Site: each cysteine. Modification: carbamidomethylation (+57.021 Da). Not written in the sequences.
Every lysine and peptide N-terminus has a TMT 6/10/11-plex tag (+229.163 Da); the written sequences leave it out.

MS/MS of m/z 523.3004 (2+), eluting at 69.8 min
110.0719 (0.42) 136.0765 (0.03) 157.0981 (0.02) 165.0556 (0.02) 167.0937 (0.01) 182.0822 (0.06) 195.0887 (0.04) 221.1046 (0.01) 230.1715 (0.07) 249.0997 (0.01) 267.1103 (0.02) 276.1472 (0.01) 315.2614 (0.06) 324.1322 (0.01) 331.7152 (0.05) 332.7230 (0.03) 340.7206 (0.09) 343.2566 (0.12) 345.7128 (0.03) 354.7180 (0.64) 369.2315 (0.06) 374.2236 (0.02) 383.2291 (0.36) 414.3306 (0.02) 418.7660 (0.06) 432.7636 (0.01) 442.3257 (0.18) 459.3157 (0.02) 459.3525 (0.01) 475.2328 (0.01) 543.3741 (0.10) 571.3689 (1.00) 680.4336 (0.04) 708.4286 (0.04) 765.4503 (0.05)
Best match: IVEHGVY (high)
Mods: only the fixed ones | Molecular formula: C46[13C]4H77N10[15N]O13 | Calculated mass: 1044.5807 Da | Precursor mass error: +5.3 ppm | Share of listed intensity explained: 90% | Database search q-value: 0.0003 | Source protein: CRISPR-associated protein TM1801 (Dhaf_2185, B8FSK8) | Location: 178-184 | Specificity: one end was not made by the enzyme | Residues whose order the peaks leave open: none
Interpreted peaks: 182.0822 (y1), 475.2328 (y4), 343.2566 (b1), 442.3257 (b2), 571.3689 (b3), 708.4286 (b4), 354.7180 (b4(2+)), 765.4503 (b5), 383.2291 (b5(2+)), 432.7636 (b6(2+)), 345.7128 (b4-H2O(2+)), 374.2236 (b5-H2O(2+)), 315.2614 (a1), 414.3306 (a2), 543.3741 (a3), 680.4336 (a4), 157.0981 (internal GV), 167.0937 (internal HG-CO), 195.0887 (internal HG), 249.0997 (internal EH-H2O), 267.1103 (internal EH), 324.1322 (internal EHG), 110.0719 (imm. H), 136.0765 (imm. Y), 230.1715 (whole tag)

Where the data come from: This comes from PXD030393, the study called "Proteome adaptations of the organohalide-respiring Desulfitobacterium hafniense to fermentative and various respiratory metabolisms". Taxonomy: Desulfitobacterium hafniense DCB-2. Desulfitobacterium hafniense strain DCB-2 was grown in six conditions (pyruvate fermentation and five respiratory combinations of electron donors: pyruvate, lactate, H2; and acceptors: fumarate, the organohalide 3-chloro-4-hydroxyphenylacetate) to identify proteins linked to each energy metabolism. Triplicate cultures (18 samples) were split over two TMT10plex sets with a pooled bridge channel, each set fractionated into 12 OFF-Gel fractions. Sample details: strain: DCB-2; material: cells; extract: OFF-Gel peptide fraction; fraction: 05. Digested with trypsin. Measured on Orbitrap Fusion Lumos (HCD).